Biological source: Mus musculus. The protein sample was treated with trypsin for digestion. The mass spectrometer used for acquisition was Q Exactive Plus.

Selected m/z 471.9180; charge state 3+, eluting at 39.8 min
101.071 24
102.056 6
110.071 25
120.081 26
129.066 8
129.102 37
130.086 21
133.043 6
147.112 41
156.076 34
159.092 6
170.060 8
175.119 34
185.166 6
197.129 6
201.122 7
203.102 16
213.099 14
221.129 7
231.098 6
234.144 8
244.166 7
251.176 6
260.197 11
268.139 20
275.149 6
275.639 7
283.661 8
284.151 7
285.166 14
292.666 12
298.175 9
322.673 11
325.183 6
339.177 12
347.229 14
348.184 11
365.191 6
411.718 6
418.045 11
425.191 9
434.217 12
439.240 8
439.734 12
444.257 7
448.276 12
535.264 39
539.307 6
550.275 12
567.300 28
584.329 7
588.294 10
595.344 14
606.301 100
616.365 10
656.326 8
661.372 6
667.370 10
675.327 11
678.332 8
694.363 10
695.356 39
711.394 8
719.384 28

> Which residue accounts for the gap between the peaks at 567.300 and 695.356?
The observed gap, 128.056, agrees with the residue mass of glutamine (Q), 128.059.

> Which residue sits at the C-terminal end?
That is arginine (R).

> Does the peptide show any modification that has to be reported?
Affirmative: carbamidomethylation on C10.

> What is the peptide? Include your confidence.
QRPGQQIATC(cam)VR, probability 0.99

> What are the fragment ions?
101.071 (a1) | 133.043 (imm C(cam)) | 175.119 (y1) | 268.139 (y4++) | 275.149 (b5-H2O++) | 275.639 (b5-NH3++) | 284.151 (b5++) | 285.166 (b2) | 339.177 (b6-H2O++) | 348.184 (b6++) | 365.191 (b3-NH3) | 434.217 (y3) | 439.240 (b4) | 535.264 (y4) | 539.307 (a5) | 550.275 (b5-NH3) | 567.300 (b5) | 588.294 (y5-H2O) | 606.301 (y5) | 678.332 (b6-NH3) | 695.356 (b6) | 719.384 (y6)

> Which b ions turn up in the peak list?
b2, b4, b5 and b6.